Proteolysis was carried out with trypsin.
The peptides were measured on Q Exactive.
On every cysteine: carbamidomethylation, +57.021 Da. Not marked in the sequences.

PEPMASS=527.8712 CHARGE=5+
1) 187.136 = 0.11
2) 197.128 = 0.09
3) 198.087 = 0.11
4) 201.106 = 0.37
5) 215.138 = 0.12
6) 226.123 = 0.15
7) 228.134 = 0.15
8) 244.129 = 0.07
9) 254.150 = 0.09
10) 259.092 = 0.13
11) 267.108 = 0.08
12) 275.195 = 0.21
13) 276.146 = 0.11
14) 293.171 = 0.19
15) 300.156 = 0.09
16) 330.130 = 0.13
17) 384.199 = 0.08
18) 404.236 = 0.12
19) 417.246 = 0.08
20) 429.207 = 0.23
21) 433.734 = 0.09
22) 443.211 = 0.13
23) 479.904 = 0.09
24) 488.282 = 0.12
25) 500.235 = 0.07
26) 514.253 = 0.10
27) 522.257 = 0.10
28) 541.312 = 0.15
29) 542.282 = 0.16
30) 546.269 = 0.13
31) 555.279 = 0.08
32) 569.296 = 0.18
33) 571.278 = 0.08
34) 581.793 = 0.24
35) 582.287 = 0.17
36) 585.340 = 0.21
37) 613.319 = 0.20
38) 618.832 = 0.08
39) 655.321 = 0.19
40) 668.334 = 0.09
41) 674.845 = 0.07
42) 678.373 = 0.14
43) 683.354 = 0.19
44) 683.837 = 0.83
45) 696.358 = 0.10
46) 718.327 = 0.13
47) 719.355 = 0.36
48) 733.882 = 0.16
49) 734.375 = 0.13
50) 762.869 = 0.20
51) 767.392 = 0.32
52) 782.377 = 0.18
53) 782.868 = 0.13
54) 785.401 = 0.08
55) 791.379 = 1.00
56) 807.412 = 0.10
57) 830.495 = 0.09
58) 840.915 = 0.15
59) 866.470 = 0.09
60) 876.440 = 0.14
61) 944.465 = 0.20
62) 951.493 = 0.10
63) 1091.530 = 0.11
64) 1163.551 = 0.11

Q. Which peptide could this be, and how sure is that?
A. VAEEIAATVAVGSAGFAFHEHHEKK (99%)

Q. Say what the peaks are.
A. y14 2+ = 791.38, y11 2+ = 683.84, y12 2+ = 719.36, b8-H2O = 767.39, y9 2+ = 581.79, b6 = 613.32, y7 = 944.47, y13 2+ = 762.87, y10 2+ = 655.32, y14-H2O 2+ = 782.38, b5 = 542.28, y15 2+ = 840.92, int AVG = 228.13, y4 = 541.31, y5 = 678.37, y16 2+ = 876.44, y14-NH3 2+ = 782.87, int EE = 259.09, int AEE = 330.13, int AEEI = 443.21, y8 2+ = 546.27, y8 = 1091.53, y6 = 807.41, y12 3+ = 479.90, b9-H2O = 866.47, b3 = 300.16, int HE = 267.11, b8 = 785.40, int AAT = 244.13